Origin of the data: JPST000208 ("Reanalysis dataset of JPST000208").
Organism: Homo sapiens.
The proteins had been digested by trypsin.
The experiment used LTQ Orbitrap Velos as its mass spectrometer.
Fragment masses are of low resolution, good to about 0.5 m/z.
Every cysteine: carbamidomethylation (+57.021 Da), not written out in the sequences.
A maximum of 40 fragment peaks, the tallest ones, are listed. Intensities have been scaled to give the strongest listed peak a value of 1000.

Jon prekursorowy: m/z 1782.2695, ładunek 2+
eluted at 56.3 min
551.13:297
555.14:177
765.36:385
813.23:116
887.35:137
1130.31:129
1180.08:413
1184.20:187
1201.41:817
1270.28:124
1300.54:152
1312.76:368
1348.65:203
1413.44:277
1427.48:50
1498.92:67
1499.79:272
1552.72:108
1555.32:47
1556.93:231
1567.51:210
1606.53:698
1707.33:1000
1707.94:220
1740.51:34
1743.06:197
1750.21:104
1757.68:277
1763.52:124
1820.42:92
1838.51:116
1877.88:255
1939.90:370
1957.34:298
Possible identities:
#1 LGLGIDEDDPTADDTSAAVTEEM(+15.99)PPLEGDDDTSR - strong, 90%
Modified residues: oxidation on M23 | Elemental formula: C144H227N37O66S | Monoisotopic mass: 3562.5265 Da | Precursor mass error: -0.6 ppm | Backbone bonds with an ion: 12 of 33 | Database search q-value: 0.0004 | Protein match: Heat shock protein HSP 90-alpha (HSP90AA1, P07900) | Location: 694-727 | Species: Homo sapiens | Measured neutral mass: 3562.524 Da
Annotation:
765.36  y7
1201.41  y11
1348.65  y12
1606.53  y14
1707.94  y15
1877.88  y17
1184.20  y22^2
1270.28  y24^2
813.23  b8
1312.76  b13
1427.48  b14
1757.68  b18
551.13  b6-18
1939.90  b20-18